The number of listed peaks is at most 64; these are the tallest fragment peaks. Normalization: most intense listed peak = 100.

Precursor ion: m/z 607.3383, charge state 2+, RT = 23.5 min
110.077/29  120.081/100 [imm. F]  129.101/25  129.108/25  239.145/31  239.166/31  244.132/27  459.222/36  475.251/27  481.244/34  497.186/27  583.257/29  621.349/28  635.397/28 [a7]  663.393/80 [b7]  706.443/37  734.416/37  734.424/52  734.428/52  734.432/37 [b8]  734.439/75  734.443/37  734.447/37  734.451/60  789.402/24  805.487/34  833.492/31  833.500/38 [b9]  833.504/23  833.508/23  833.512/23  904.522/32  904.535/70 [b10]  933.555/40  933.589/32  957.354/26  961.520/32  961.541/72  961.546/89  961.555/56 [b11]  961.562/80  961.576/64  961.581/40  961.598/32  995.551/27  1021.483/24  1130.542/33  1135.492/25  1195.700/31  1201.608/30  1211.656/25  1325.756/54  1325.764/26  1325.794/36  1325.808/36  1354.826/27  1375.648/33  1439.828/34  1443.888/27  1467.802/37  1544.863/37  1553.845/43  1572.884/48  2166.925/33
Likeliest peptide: GPRPAAIAVAGFS - 90%
Calculated monoisotopic mass: 1212.6615 Da
Precursor mass error: +0.4 ppm
Intensity explained: 16%
Bond coverage: 5 of 12
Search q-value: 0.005
Source protein: Solute carrier family 2, facilitated glucose transporter member 1 (SLC2A1, P11166)
Location: 398-410
Organism: Homo sapiens

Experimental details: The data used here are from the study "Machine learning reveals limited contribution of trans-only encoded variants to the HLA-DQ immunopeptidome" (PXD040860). Source species: Homo sapiens. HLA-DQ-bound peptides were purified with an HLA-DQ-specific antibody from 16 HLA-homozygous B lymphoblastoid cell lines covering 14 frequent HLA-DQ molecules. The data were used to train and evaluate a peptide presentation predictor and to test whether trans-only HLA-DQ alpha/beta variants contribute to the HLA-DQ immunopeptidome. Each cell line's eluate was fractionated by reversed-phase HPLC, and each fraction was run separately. Sample conditions: run type: fraction series; strain: IHW09043; material: HLA-homozygous B lymphoblastoid cells; medium: RPMI with 15% fetal bovine serum and sodium pyruvate; extract: HLA-DQ-bound peptides (SPVL3 antibody affinity eluate); fraction: RP-HPLC fraction 21. Enzyme: none (no digestion step). Spectra from TripleTOF 5600.